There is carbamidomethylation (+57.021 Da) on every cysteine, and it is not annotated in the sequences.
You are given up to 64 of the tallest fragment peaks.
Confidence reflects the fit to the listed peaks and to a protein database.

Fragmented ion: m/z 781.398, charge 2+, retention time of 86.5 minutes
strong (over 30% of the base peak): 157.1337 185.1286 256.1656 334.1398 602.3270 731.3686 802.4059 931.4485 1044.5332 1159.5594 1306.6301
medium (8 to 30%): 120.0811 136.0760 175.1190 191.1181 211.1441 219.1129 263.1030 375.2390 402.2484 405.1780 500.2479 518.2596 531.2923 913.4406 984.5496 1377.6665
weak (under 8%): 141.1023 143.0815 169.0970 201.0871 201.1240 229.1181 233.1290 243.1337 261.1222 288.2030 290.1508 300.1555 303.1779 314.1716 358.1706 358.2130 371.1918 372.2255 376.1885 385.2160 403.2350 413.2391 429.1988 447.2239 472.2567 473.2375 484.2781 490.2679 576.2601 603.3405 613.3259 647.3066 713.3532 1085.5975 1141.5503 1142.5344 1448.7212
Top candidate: LAAFDLEAEAENLR, probability 99%
Mods: none; Chemical formula: C68H108N18O24; Calculated mass: 1560.7784 Da; Neutral mass: 1560.781 Da
Marked peaks:
175.1190,y1
288.2030,y2
402.2484,y3
531.2923,y4
602.3270,y5
731.3686,y6
802.4059,y7
931.4485,y8
1044.5332,y9
1159.5594,y10
1306.6301,y11
1377.6665,y12
185.1286,b2
256.1656,b3
403.2350,b4
518.2596,b5
713.3532,y6-H2O
913.4406,y8-H2O
1141.5503,y10-H2O
500.2479,b5-H2O
1142.5344,b11-H2O
157.1337,a2
375.2390,a4
490.2679,a5
143.0815,int(AA)
191.1181,int(AF-CO)
201.0871,int(EA)
201.1240,int(DL-CO)
219.1129,int(AF)
229.1181,int(DL)
243.1337,int(LE)
263.1030,int(FD)
290.1508,int(AAF)
314.1716,int(LEA)
334.1398,int(AFD)
376.1885,int(FDL)
405.1780,int(AAFD)
429.1988,int(DLEA)
447.2239,int(AFDL)
120.0811,F immonium

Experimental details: Material from Microbacterium sp. was analysed. Recorded for this sample: strain: HG3. Digestion enzyme: trypsin. Instrument = Q Exactive HF.